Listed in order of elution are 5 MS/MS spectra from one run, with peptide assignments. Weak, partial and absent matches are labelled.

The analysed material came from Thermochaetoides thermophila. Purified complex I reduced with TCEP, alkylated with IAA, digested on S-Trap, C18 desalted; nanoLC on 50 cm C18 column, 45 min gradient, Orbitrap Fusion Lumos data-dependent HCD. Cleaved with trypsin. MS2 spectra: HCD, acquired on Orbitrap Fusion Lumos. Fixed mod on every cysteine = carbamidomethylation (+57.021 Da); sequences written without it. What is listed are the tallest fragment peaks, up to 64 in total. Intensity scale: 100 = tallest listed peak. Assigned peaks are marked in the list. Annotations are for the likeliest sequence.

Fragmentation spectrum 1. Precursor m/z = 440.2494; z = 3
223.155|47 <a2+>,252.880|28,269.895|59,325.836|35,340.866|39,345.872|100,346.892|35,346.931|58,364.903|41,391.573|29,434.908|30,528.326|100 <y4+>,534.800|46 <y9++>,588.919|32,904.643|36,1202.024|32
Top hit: HIQVNQAPKQR
Assignment confidence: about even

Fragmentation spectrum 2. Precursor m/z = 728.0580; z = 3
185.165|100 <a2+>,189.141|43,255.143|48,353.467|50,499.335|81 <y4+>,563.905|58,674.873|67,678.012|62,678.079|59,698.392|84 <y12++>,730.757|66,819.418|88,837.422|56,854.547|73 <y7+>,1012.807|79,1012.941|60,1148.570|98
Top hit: VIQTTDEPSEEVLEIPVKR
Assignment confidence: about even

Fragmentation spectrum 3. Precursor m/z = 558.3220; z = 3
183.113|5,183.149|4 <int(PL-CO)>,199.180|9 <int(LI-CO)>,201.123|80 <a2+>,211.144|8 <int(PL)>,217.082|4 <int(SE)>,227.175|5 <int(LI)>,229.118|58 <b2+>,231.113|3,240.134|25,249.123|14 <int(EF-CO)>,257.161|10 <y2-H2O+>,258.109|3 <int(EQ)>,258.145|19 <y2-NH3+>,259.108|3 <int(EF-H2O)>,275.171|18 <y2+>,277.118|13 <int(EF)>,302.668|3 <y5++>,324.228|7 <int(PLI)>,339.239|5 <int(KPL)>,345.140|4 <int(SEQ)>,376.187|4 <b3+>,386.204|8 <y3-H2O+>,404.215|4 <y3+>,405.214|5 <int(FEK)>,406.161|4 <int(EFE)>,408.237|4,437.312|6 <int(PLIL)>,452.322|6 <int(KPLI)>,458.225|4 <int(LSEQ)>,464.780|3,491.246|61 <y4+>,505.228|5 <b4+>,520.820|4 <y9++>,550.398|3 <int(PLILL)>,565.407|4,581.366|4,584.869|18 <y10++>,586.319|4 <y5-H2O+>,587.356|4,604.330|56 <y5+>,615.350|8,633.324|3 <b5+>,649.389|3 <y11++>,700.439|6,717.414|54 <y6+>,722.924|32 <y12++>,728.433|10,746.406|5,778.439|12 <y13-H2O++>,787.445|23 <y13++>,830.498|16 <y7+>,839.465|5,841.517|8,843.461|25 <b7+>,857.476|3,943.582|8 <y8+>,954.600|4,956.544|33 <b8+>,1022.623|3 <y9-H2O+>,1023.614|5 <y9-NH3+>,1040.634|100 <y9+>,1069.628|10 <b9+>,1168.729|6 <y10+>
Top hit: VEFEKPLILLSEQK
Assignment confidence: almost certain

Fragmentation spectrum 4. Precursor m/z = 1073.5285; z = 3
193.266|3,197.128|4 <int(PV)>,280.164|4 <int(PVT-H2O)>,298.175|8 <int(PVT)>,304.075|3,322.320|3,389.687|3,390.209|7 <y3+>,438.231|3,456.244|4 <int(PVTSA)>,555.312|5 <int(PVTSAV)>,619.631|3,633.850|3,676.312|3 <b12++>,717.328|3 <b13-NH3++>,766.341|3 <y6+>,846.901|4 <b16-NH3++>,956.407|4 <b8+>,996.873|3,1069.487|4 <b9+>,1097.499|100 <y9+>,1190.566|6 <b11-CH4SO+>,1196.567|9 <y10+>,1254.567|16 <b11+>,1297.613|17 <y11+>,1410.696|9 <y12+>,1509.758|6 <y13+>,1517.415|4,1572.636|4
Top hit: M(ox)KETAESYLGQPVTSAVITVPAYFNDSQR
Assignment confidence: highly likely

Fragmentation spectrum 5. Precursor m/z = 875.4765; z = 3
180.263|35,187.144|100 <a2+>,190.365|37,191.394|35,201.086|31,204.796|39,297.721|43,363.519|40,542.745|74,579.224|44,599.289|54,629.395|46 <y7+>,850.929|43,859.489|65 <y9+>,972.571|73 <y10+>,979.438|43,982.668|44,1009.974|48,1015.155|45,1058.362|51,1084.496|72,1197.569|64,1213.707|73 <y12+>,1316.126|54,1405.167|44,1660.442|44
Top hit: TIPGDKAGESDINILQLETAVGAAIK
Assignment confidence: about even